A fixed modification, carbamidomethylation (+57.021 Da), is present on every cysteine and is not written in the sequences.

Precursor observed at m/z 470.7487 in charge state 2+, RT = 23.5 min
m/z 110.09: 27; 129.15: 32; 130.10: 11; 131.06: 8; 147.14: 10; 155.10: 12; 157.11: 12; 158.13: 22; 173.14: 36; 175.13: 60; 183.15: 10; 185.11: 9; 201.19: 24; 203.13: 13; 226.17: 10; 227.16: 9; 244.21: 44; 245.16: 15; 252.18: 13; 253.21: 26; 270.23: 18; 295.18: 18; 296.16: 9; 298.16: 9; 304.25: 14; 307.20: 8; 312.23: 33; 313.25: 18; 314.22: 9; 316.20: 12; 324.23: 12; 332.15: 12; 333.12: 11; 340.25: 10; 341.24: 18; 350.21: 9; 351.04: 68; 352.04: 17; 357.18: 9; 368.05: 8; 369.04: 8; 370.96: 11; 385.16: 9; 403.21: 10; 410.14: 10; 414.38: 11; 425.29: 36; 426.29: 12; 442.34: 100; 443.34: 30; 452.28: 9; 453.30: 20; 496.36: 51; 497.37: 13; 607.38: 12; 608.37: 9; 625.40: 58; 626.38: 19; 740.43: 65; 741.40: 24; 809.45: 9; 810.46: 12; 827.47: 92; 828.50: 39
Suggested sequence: LSDEALHR, 99%
Calculated mass: 939.4774 Da
Error: +5.8 ppm
Protein: Methyltransferase (Tb11.02.2710, Q385R2)
Location: 696-703
Protein's organism: Trypanosoma brucei
Peaks accounted for:
| m/z | ion |
|---|---|
| 110.09 | immonium H |
| 158.13 | y1-NH3 |
| 173.14 | a2 |
| 175.13 | y1 |
| 183.15 | b2-H2O |
| 201.19 | b2 |
| 295.18 | y2-NH3 |
| 298.16 | b3-H2O |
| 312.23 | y2 |
| 316.20 | b3 |
| 370.96 | y6^2 |
| 414.38 | y7^2 |
| 425.29 | y3 |
| 426.29 | y3 M+1 |
| 496.36 | y4 |
| 497.37 | y4 M+1 |
| 607.38 | y5-H2O |
| 625.40 | y5 |
| 626.38 | y5 M+1 |
| 740.43 | y6 |
| 741.40 | y6 M+1 |
| 809.45 | y7-H2O |
| 810.46 | y7-NH3 |
| 827.47 | y7 |
| 828.50 | y7 M+1 |

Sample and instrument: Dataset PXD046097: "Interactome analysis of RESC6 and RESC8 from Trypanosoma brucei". The origin of the sample is Trypanosoma brucei. The sample: strain: procyclic form 29-13; material: mitochondrial extract; extract: streptavidin pulldown of biotinylated proteins; genotype: RESC8-TurboID, RESC14 RNAi. Protease: trypsin. For these measurements the instrument was Orbitrap Fusion Lumos and fragmentation was done by HCD. Fragments were measured at unit resolution, so match them within 0.5 m/z.